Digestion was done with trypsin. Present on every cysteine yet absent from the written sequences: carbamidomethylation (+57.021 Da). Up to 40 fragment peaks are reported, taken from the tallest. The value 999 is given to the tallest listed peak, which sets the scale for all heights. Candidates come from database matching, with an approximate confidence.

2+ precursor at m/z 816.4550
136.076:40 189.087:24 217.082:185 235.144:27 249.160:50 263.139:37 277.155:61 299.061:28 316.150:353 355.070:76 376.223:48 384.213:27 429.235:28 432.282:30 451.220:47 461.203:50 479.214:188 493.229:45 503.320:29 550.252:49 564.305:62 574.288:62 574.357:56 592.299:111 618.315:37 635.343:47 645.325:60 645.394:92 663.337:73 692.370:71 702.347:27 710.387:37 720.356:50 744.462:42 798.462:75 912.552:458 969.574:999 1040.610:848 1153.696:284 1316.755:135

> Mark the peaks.
y11 969.574
y12 1040.610
y10 912.552
b3 316.150
y13 1153.696
b4 479.214
b2 217.082
y14 1316.755
b5 592.299
y7 645.394
b6 663.337
a5 564.305
b5-H2O 574.288
YL internal 277.155
b6-H2O 645.325
y6 574.357
b7 720.356
YL-CO internal 249.160
b4-H2O 461.203
VYL internal 376.223
a4 451.220
a6 635.343
y8 744.462
imm Y 136.076
VY internal 263.139
y4 432.282
y5 503.320
b7-H2O 702.347
VY-CO internal 235.144
a2 189.087

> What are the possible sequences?
SEVYLAGPAVAAATAIK (confidence 0.99)

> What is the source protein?
3-isopropylmalate dehydratase large subunit (CVH13_00069, A0A2J1E0L1), residues 101 to 117 (shared; other genes: 1).

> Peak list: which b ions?
b2, b3, b4, b5, b6 and b7.

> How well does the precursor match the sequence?
Since the calculated m/z is 816.4538, the error works out to +1.5 ppm.